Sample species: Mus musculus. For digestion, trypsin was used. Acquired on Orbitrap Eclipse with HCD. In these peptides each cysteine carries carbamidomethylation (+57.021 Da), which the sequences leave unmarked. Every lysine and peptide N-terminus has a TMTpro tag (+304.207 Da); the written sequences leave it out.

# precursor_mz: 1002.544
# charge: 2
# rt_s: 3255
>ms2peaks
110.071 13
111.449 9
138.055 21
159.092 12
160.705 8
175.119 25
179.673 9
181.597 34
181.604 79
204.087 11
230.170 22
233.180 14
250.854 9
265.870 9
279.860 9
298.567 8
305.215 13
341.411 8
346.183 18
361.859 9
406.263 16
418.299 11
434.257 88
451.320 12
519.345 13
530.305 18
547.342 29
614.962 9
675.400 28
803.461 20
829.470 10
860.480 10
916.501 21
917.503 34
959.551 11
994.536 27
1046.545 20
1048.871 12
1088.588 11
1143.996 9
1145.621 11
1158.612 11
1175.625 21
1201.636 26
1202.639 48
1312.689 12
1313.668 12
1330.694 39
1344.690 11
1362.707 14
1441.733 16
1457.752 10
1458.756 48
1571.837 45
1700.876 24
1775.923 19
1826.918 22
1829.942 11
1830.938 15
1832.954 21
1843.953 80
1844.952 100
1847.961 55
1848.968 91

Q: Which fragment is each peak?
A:
175.119: y1
346.183: y3
530.305: y5
829.470: y7
916.501: y8
1201.636: y11
1457.752: y13
434.257: b1
547.342: b2
675.400: b3
803.461: b4
860.480: b5
959.551: b6
1088.588: b7
1175.625: b8
406.263: a1
519.345: a2
159.092: imm. W
305.215: cleaved tag

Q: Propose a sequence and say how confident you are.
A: EIQQGVESWIALGNR
Est. probability: 99%
Next best: none found

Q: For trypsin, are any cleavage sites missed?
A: Count: 0.

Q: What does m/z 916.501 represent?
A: The peak at m/z 916.501 is assigned to y8, which represents the last 8 residues (SWIALGNR), charge 1+.